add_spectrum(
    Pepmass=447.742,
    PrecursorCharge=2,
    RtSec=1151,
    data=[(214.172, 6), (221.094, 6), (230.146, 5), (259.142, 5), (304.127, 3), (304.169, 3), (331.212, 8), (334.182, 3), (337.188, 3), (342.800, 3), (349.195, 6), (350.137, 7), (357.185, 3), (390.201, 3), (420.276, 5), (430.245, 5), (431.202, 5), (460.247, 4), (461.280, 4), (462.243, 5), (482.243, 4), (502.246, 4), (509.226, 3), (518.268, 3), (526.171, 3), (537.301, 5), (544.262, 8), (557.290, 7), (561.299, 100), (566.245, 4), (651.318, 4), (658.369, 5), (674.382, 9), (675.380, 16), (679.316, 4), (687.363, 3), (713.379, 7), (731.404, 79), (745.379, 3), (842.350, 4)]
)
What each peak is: y3+ at 331.21 | y4+ at 460.25 | y5+ at 561.30 | y6+ at 674.38 | y7+ at 731.40 | b2+ at 221.09 | b3+ at 334.18 | y5-NH3+ at 544.26
Suggested sequence: YGITEGVR [good, 90%]
Mods: none
Chemical formula: C39H63N11O13
Monoisotopic mass: 893.4607 Da
Explained intensity: 59%
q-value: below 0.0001
From protein: Metallo-beta-lactamase family protein (BruAb1_1508, Q57BZ8)
Taxon: Brucella abortus
Measured neutral mass: 893.469 Da
Order not shown by the fragments: G6-R8

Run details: The sample derives from Brucella abortus. Conditions of this sample: material: cell lysate; extract: Strep-tag affinity pull-down of MpcA (MagStrep XT beads). Peptides were produced with trypsin as the protease. Data acquired on timsTOF Pro.